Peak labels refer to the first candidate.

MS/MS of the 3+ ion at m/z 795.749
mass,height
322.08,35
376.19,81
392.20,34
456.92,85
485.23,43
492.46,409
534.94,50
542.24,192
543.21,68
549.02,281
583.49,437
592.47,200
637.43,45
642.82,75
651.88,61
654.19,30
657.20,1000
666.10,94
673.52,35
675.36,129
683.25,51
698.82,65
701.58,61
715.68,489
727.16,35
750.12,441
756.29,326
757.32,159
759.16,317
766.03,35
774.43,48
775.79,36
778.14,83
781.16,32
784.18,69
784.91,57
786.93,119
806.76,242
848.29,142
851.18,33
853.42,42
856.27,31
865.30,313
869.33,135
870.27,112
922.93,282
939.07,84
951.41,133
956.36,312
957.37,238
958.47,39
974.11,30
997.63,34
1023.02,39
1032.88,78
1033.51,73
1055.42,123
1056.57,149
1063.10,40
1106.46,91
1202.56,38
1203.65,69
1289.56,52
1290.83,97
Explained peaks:
322.08  y2 +FR
485.23  y3 +Y
542.24  y4 +G
657.20  y5 +D
756.29  y6 +V
869.33  y7 +L
956.36  y8 +S
1055.42  y9 +V
1202.56  y10 +F
1289.56  y11 +S
654.19  b4
392.20  b5^2+ +E
456.92  b6^2+ +E
492.46  b7^2+ +A
549.02  b8^2+ +L
592.47  b9^2+ +S
666.10  b10^2+ +F
715.68  b11^2+ +V
759.16  b12^2+ +S
865.30  b14^2+ +LV
922.93  b15^2+ +D
951.41  b16^2+ +G
1106.46  b18^2+ +YF
583.49  b9-H2O^2+
543.21  y4 iso1
757.32  y6 iso1
957.37  y8 iso1
Sequence: (+229.16)-LSSHEEALSFVSLVDGYFR, probability 99%
Elemental formula: C106[13C]4H166N25[15N]O33; Monoisotopic mass: 2384.2215 Da; Bonds covered: 15 of 18; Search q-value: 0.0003; Protein: Tyrosine-protein kinase JAK1 (JAK1, P23458); Species: Homo sapiens; Precursor neutral mass: 2384.225 Da; Order not shown by the fragments: L1-H4

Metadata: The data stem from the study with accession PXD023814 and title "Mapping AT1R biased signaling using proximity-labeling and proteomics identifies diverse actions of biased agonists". Sample: Homo sapiens. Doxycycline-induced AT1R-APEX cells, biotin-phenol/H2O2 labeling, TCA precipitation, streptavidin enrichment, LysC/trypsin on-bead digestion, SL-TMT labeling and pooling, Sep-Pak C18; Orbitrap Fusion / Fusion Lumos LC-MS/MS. Digestion enzyme: trypsin. Fragmentation = CID. Fragment masses are of low resolution, good to about 0.5 m/z.